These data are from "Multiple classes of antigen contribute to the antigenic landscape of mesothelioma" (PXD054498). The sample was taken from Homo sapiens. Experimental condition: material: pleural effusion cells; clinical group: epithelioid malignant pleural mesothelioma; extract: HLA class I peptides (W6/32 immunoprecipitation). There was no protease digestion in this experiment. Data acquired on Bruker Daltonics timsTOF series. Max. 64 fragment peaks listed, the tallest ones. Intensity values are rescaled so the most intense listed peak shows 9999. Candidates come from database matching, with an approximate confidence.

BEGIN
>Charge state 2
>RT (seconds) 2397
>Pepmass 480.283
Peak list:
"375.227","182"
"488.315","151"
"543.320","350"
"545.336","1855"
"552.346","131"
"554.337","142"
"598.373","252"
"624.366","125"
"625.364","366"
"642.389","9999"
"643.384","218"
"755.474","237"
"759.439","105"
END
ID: GFLKVPIW
How sure: favoured, 65%
Other possibilities: MRALAVLSV (outside chance, 10%)
More than one peptide fits the precursor and some of the fragments.
Neutral mass: 958.551 Da
Identified fragments for the leading candidate: 545.336 b5; 642.389 b6; 755.474 b7; 624.366 b6-H2O; 625.364 b6-NH3; 643.384 b6+i